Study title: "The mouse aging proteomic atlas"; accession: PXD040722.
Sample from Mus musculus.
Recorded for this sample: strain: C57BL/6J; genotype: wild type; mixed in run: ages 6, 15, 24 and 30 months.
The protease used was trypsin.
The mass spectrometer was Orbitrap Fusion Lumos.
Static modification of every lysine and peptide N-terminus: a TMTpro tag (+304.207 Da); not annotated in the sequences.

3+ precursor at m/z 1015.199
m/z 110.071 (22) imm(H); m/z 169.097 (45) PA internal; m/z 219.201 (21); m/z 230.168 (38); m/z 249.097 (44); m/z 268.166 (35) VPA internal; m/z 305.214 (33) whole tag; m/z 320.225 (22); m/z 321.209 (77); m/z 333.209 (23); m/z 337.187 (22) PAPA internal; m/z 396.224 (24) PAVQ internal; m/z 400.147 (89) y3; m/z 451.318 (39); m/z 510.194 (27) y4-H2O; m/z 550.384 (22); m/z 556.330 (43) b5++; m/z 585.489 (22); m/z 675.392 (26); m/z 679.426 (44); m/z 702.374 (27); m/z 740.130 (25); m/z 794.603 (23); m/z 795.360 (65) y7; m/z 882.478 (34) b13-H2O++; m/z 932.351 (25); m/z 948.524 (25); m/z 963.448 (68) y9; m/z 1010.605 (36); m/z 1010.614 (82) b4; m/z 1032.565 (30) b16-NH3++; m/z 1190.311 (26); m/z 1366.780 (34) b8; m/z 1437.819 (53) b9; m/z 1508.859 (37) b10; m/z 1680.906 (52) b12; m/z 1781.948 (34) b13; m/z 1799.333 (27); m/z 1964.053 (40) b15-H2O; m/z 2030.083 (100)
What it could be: {"TKGDTPASAAGDTLSVPAPAVQHED": "fairly high, 90%"}
PTMs: only the fixed ones | Molecular formula: C118[13C]14H213N31[15N]4O46 | Matched intensity: 56% | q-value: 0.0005 | Peptide ends: one end was not made by the enzyme | Residues the ladder does not order: T1-D4, P6-S8, G11-D12, L14-V16, P17-A18, P19-Q22, H23-D25